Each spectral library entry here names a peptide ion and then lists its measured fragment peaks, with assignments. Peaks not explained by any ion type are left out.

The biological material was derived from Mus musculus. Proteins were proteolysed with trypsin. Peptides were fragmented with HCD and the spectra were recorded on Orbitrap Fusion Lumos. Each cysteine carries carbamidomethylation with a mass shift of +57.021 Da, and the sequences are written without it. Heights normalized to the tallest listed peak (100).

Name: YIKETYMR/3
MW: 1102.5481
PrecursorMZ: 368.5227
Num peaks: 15
136.076 100 immonium Y
158.093 4 y1-NH3
175.119 30 y1
242.186 4 int(IK)
249.160 13 a2
289.132 6 y2-NH3
306.159 30 y2
405.695 9 y6-NH3^2+
414.207 10 y6^2+
469.222 13 y3
552.254 3 y4-H2O
570.269 19 y4
681.303 11 y5-H2O
699.313 42 y5
827.404 6 y6
Match confidence: 0.99